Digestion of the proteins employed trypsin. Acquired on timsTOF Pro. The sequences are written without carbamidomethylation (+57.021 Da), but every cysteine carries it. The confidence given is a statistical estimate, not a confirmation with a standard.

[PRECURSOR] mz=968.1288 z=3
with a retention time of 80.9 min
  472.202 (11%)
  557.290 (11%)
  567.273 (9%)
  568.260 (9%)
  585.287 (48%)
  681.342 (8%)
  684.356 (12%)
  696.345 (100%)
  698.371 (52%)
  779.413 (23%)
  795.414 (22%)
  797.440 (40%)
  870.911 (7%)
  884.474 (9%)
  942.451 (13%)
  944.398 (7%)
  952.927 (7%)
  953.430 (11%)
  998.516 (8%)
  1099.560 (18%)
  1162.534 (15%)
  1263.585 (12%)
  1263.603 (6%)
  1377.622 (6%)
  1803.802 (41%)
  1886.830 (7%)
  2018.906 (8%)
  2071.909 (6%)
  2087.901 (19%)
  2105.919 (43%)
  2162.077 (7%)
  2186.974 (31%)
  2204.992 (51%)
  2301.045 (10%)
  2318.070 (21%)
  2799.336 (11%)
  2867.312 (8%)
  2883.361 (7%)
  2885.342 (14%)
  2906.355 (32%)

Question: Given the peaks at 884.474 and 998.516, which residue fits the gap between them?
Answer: The gap comes to 114.042. The residue that fits is asparagine (N), residue mass 114.043.

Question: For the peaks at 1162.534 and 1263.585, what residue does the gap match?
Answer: Gap of 101.051 observed, consistent with residue mass 101.048 for threonine (T).

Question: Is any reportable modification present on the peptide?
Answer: Yes; oxidation on M19.

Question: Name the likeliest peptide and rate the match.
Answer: EDINLIVSNTPEAENTGYM[Oxidation]VPYFNR, high, 98%

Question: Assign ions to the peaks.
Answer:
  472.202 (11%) b4
  557.290 (11%) a5
  567.273 (9%) b5-H2O
  568.260 (9%) b5-NH3
  585.287 (48%) b5
  681.342 (8%) b6-NH3
  684.356 (12%) n/a
  696.345 (100%) y5
  698.371 (52%) b6
  779.413 (23%) n/a
  795.414 (22%) y6
  797.440 (40%) b7
  870.911 (7%) n/a
  884.474 (9%) b8
  942.451 (13%) y7
  944.398 (7%) n/a
  952.927 (7%) y16^2
  953.430 (11%) y16^2 iso1
  998.516 (8%) b9
  1099.560 (18%) b10
  1162.534 (15%) y9
  1263.585 (12%) y10
  1263.603 (6%) n/a
  1377.622 (6%) y11
  1803.802 (41%) y15
  1886.830 (7%) y16-H2O
  2018.906 (8%) y17
  2071.909 (6%) n/a
  2087.901 (19%) y18-H2O
  2105.919 (43%) y18
  2162.077 (7%) n/a
  2186.974 (31%) y19-H2O
  2204.992 (51%) y19
  2301.045 (10%) y20-NH3
  2318.070 (21%) y20
  2799.336 (11%) n/a
  2867.312 (8%) n/a
  2883.361 (7%) n/a
  2885.342 (14%) n/a
  2906.355 (32%) n/a